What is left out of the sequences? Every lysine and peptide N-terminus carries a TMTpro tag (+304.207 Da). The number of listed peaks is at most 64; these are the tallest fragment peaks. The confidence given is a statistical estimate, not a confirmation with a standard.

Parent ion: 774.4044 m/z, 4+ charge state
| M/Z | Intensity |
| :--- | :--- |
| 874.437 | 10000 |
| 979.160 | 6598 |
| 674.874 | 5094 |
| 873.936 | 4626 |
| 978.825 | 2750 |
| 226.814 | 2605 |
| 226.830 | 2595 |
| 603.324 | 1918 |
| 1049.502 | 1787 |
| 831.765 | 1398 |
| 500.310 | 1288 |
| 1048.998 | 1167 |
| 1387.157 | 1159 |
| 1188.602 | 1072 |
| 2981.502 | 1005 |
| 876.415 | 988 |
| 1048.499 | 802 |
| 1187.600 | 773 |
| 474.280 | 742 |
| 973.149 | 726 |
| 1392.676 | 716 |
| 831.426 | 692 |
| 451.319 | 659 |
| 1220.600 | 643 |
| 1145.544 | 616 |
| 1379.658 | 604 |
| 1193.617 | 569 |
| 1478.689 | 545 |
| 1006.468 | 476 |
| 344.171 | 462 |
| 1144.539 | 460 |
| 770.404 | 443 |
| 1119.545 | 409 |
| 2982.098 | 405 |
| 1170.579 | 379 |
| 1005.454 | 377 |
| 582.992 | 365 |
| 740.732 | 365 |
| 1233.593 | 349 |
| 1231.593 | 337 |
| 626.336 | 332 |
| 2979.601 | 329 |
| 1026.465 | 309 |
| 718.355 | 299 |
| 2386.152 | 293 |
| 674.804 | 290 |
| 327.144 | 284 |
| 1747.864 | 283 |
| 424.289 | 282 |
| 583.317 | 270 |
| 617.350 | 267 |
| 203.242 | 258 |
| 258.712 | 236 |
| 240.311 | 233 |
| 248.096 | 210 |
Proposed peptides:
#1 FKDYADLREETIESADEIWR, 90%
Modifications: only the fixed ones
Theoretical neutral mass: 3093.5904 Da
Share of listed intensity explained: 52%
Bonds covered: 9 of 19
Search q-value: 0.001
Protein: Putative periplasmic protease (Bd1271, Q6MNI3)
Species: Bdellovibrio bacteriovorus
Measured neutral mass: 3093.588 Da
Stretches of unproven order: F1-D3, Y4-A5, L7-E9, E10-I12, S14-A15, I18-R20
What each peak is: 874.44 [b17+++], 674.87 [b6++], 873.94 [y14++], 603.32 [y4], 1049.50 [y17++ 2nd isotope], 831.77 [b16+++ isotope], 500.31 [b3++], 1049.00 [y17++ isotope], 876.42 [y7], 1048.50 [y17++], 474.28 [y3], 831.43 [b16+++], 344.17 [y2-NH3], 1005.45 [y8], 582.99 [b9+++], 718.36 [y5], 424.29 [a1], 617.35 [b5++]

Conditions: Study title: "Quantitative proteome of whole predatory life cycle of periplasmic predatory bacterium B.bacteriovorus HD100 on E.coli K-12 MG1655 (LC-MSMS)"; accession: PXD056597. Sample source (organism): Bdellovibrio bacteriovorus HD100. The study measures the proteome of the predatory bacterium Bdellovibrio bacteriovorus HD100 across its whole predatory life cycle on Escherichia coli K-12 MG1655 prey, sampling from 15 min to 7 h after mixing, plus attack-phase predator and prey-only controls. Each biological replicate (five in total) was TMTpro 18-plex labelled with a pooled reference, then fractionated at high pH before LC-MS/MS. Digestion of the proteins employed trypsin. Note that the instrument was Orbitrap Fusion Lumos.